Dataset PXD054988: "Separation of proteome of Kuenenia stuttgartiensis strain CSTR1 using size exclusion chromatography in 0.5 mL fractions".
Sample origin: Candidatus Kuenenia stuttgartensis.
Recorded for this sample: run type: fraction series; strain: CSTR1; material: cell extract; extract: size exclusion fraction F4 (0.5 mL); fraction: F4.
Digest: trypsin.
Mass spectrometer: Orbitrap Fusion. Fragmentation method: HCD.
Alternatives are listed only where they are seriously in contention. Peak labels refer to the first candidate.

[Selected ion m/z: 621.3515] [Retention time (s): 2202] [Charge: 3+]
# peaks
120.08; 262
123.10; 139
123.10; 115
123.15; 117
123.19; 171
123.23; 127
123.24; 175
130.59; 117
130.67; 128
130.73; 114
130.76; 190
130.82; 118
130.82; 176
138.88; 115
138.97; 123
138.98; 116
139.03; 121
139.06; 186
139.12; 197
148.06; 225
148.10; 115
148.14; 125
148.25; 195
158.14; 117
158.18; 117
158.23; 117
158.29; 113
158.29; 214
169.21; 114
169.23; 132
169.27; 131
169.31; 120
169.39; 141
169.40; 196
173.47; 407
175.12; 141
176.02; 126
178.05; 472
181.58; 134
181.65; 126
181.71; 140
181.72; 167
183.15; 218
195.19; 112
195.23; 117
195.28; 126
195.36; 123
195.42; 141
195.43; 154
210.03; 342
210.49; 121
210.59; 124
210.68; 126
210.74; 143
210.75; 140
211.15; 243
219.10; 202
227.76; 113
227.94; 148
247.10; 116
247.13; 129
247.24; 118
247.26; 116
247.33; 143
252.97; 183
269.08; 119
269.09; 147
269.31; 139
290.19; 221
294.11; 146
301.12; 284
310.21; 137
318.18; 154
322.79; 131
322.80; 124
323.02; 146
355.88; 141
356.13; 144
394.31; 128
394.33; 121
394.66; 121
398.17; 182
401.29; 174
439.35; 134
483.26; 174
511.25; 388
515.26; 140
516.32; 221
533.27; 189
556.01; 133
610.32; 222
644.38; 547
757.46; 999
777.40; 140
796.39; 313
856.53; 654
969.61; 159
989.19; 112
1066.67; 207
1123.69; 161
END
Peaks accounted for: y1 = 175.12 | y3 = 401.29 | y4 = 516.32 | y5 = 644.38 | y6 = 757.46 | y7 = 856.53 | y8 = 969.61 | y9 = 1066.67 | y10 = 1123.69 | b3 = 301.12 | b4 = 398.17 | b5 = 511.25 | b6 = 610.32 | b8 = 796.39 | a5 = 483.26 | int(PLV) = 310.21
Proposed peptide: [Carbamidomethyl]-AGDPLVEGPLVLQDILR
Confidence: 75%